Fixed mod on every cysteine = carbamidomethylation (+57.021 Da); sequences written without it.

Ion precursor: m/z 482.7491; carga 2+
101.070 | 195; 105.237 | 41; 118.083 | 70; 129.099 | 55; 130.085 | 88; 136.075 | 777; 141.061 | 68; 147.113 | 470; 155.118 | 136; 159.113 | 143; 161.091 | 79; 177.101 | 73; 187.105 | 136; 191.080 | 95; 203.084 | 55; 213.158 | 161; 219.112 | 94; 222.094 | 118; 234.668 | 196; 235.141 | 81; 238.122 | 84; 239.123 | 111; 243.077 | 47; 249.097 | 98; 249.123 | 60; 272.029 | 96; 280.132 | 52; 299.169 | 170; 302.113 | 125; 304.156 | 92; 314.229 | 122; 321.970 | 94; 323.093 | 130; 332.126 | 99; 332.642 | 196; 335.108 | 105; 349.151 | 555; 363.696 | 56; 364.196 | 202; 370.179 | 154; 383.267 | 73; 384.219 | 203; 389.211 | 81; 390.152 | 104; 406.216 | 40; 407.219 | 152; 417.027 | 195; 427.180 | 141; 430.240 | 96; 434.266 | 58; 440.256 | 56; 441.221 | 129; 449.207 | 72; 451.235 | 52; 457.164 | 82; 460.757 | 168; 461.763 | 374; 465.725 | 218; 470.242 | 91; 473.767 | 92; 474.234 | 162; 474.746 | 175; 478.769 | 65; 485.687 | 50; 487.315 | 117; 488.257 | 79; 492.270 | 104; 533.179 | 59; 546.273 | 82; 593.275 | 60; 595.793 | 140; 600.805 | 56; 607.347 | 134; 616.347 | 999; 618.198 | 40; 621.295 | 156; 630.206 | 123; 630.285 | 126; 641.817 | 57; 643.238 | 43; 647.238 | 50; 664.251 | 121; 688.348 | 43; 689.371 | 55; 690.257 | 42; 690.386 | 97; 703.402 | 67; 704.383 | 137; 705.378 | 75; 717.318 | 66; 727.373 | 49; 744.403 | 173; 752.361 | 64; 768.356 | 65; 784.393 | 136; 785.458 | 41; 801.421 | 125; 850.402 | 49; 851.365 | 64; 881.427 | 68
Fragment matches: 101.070 is imm Q; 130.085 is y1-NH3; 136.075 is imm Y; 147.113 is y1; 203.084 is b2-H2O; 332.126 is b3-NH3; 349.151 is b3; 364.196 is y6-NH3^2; 406.216 is y3; 470.242 is int PIQM; 474.234 is parent-NH3^2; 616.347 is y5; 727.373 is y6-NH3; 744.403 is y6; 784.393 is y7-NH3; 801.421 is y7
What it could be:
- YGQPIQMK | 95%
Mods: none
Formula: C43H69N11O12S
Theoretical neutral mass: 963.4848 Da
Precursor error: -1.2 ppm
Cleavages seen: 5 of 7
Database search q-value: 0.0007
Source protein: Heat shock 70 kDa protein 4L (HSPA4L, O95757)
Residues whose order the peaks leave open: P4-I5, Q6-M7

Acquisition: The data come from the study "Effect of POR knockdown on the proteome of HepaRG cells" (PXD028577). The material is from Homo sapiens. The sample: strain: HepaRG; material: differentiated HepaRG cells; genotype: vector control. Protein digestion was performed with trypsin. Acquisition instrument: 6550 iFunnel Q-TOF LC/MS.